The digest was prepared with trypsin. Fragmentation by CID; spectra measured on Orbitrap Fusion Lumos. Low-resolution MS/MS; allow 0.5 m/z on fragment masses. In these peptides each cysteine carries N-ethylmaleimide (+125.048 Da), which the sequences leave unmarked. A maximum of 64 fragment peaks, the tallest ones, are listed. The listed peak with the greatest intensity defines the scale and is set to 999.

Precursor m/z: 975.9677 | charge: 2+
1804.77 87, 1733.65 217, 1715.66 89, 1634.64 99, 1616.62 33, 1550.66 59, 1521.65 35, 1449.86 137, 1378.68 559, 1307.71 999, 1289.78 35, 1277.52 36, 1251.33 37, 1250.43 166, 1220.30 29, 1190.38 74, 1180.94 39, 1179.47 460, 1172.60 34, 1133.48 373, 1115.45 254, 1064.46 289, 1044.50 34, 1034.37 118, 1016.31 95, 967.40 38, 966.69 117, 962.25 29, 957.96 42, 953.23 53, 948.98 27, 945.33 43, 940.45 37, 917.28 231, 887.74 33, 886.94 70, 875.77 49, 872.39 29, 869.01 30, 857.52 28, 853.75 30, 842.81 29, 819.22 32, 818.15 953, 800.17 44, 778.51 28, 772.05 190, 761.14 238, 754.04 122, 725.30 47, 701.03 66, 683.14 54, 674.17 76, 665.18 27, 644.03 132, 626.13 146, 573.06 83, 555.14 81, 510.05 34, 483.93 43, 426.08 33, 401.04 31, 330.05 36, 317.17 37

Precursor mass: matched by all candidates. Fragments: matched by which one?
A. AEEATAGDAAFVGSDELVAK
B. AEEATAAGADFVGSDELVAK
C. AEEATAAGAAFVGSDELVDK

Option B. In terms of matched b and y ions, the counts are 24 for A, 31 for B and 18 for C.

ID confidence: near certain, 99%
Marked peaks:
- 317.17: y3
- 330.05: b3
- 401.04: b4
- 483.93: b5-H2O
- 555.14: b6-H2O
- 573.06: b6
- 626.13: b7-H2O
- 644.03: b7
- 674.17: y6
- 683.14: b8-H2O
- 701.03: b8
- 725.30: y15++
- 754.04: b9-H2O
- 761.14: y7
- 772.05: b9
- 800.17: y8-H2O
- 818.15: y8
- 819.22: y8 isotope
- 875.77: y18++
- 917.28: y9
- 940.45: y19++
- 966.69: precursor-H2O++
- 1016.31: b11-H2O
- 1034.37: b11
- 1064.46: y10
- 1115.45: b12-H2O
- 1133.48: b12
- 1172.60: b13-H2O
- 1179.47: y11
- 1190.38: b13
- 1250.43: y12
- 1251.33: y12 isotope
- 1277.52: b14
- 1307.71: y13
- 1378.68: y14
- 1449.86: y15
- 1521.65: b16
- 1550.66: y16
- 1616.62: b17-H2O
- 1634.64: b17
- 1715.66: b18-H2O
- 1733.65: b18
- 1804.77: b19